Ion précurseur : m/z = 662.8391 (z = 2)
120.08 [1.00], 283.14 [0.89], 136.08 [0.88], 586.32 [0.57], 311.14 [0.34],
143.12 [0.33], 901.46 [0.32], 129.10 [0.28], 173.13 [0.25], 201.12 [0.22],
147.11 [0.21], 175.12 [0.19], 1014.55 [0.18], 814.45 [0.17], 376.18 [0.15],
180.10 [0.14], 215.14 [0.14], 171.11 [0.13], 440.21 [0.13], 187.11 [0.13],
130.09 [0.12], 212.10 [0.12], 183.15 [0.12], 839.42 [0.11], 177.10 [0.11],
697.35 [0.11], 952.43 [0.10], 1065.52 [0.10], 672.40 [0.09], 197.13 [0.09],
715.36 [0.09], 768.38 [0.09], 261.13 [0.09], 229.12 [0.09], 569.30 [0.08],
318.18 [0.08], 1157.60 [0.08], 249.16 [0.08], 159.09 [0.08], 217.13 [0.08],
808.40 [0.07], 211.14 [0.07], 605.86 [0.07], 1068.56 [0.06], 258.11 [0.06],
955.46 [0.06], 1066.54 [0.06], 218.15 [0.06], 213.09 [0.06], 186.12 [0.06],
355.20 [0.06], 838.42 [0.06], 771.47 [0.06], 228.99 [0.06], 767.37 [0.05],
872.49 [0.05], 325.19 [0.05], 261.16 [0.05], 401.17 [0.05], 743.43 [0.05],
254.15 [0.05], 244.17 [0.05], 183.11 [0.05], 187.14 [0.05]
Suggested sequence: FYISVEPLNDK (confidence 45%) / FYLSVEPLNDK (confidence 45%)
These differ only by I and L, which have the same mass.
Fragment matches (top candidate):
120.08 [1.00] = imm(F), 283.14 [0.89] = a2, 136.08 [0.88] = imm(Y), 586.32 [0.57] = y5, 311.14 [0.34] = b2,
143.12 [0.33] = ?, 901.46 [0.32] = y8, 129.10 [0.28] = y1-H2O, 173.13 [0.25] = internal IS-CO, 201.12 [0.22] = internal IS,
147.11 [0.21] = y1, 175.12 [0.19] = ?, 1014.55 [0.18] = y9, 814.45 [0.17] = ?, 376.18 [0.15] = y3,
180.10 [0.14] = ?, 215.14 [0.14] = ?, 171.11 [0.13] = ?, 440.21 [0.13] = internal PLND, 187.11 [0.13] = internal SV,
130.09 [0.12] = y1-NH3, 212.10 [0.12] = ?, 183.15 [0.12] = internal PL-CO, 839.42 [0.11] = ?, 177.10 [0.11] = ?,
697.35 [0.11] = y6-H2O, 952.43 [0.10] = ?, 1065.52 [0.10] = ?, 672.40 [0.09] = ?, 197.13 [0.09] = ?,
715.36 [0.09] = y6, 768.38 [0.09] = ?, 261.13 [0.09] = ?, 229.12 [0.09] = internal VE, 569.30 [0.08] = y5-NH3,
318.18 [0.08] = ?, 1157.60 [0.08] = ?, 249.16 [0.08] = ?, 159.09 [0.08] = ?, 217.13 [0.08] = ?,
808.40 [0.07] = ?, 211.14 [0.07] = internal PL, 605.86 [0.07] = ?, 1068.56 [0.06] = ?, 258.11 [0.06] = ?,
955.46 [0.06] = ?, 1066.54 [0.06] = ?, 218.15 [0.06] = ?, 213.09 [0.06] = ?, 186.12 [0.06] = ?,
355.20 [0.06] = ?, 838.42 [0.06] = ?, 771.47 [0.06] = ?, 228.99 [0.06] = ?, 767.37 [0.05] = ?,
872.49 [0.05] = ?, 325.19 [0.05] = internal PLN, 261.16 [0.05] = ?, 401.17 [0.05] = ?, 743.43 [0.05] = ?,
254.15 [0.05] = ?, 244.17 [0.05] = ?, 183.11 [0.05] = internal IS-H2O, 187.14 [0.05] = ?

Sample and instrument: Cleavage enzyme: trypsin. The peptide ions were fragmented by HCD; the mass spectrometer was Orbitrap Exploris 480.